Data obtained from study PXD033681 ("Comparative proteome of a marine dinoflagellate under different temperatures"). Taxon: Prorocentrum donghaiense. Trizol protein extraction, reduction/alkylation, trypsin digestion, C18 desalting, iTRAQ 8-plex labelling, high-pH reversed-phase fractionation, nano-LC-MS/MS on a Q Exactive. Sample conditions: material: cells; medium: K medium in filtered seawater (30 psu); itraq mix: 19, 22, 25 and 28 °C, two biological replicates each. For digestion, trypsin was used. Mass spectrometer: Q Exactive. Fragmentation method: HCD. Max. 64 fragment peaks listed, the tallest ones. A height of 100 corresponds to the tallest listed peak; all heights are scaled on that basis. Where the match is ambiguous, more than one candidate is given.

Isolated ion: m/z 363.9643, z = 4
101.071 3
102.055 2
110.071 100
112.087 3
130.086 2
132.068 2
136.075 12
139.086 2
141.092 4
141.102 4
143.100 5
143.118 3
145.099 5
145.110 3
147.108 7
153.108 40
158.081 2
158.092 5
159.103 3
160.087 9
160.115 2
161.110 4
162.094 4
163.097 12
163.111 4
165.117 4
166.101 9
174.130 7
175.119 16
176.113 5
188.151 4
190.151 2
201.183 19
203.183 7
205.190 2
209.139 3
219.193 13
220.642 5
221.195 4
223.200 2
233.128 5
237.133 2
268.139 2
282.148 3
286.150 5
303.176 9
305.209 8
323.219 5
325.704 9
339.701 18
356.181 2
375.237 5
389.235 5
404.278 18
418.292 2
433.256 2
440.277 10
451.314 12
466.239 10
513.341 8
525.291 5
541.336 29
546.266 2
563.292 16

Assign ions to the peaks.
{"y1 +R": 175.119, "y2 +Q": 303.176, "y3 +Y": 466.239, "y4 +P": 563.292, "y4(2+)": 282.148, "b1 +[+304.2054]-V": 404.278, "b2 +H": 541.336, "b3(2+) +H": 339.701, "b4(2+) +V": 389.235, "y1-NH3": 158.092, "y2-NH3": 286.150, "y4-NH3": 546.266, "a2": 513.341, "internal-HV-CO": 209.139, "internal-HV": 237.133, "imm Q": 101.071, "imm H": 110.071, "imm R-NH3": 112.087, "imm Y": 136.075, "whole tag": 305.209}

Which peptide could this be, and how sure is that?
  [+304.2054]-VHHVLPYQR (confidence 99%)

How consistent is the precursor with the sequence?
Calculated m/z 363.9649 implies an error of -1.6 ppm.

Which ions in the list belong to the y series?
y1, y2, y3 and y4.